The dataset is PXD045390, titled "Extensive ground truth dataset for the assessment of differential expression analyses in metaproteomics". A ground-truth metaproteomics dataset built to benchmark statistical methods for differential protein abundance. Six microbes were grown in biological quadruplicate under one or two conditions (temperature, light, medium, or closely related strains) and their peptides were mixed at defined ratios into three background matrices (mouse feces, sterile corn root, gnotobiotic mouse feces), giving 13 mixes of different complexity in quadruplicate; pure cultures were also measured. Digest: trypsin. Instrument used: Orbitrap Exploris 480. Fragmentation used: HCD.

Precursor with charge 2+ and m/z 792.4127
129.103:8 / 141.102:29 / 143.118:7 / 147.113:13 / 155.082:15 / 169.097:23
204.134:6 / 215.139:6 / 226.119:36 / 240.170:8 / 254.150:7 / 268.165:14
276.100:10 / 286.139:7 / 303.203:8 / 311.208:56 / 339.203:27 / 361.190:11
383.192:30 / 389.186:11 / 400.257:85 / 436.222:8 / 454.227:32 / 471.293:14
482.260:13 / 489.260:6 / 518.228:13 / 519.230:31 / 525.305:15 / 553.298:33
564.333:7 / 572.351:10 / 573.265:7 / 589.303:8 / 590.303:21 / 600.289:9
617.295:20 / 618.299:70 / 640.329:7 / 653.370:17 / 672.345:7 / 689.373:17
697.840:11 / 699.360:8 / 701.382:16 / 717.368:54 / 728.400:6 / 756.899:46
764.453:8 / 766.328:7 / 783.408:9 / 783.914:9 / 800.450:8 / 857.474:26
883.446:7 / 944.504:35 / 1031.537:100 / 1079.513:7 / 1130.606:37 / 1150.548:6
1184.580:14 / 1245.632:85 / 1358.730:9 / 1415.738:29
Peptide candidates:
* APGIDVSSGVETAPGVK | firm, 99%
Error: -5.9 ppm
Share of listed intensity explained: 68%
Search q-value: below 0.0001
Order not shown by the fragments: E11-T12, G15-V16
Annotation: 129.103 y1-H2O | 141.102 a2 | 147.113 y1 | 155.082 int(PG) | 169.097 b2 | 226.119 b3 | 254.150 int(PGV) | 268.165 int(PGI) | 286.139 int(GID) | 303.203 y3 | 311.208 a4 | 339.203 b4 | 383.192 int(PGID) | 400.257 y4 | 436.222 b5-H2O | 454.227 b5 | 471.293 y5 | 482.260 int(PGIDV) | 525.305 a6 | 553.298 b6 | 640.329 b7 | 701.382 y7 | 756.899 y16(2+) | 783.408 p-H2O(2+) | 783.914 p-H2O(2+)+i | 800.450 y8 | 857.474 y9 | 883.446 b10 | 944.504 y10 | 1031.537 y11 | 1130.606 y12 | 1184.580 b13 | 1245.632 y13 | 1415.738 y15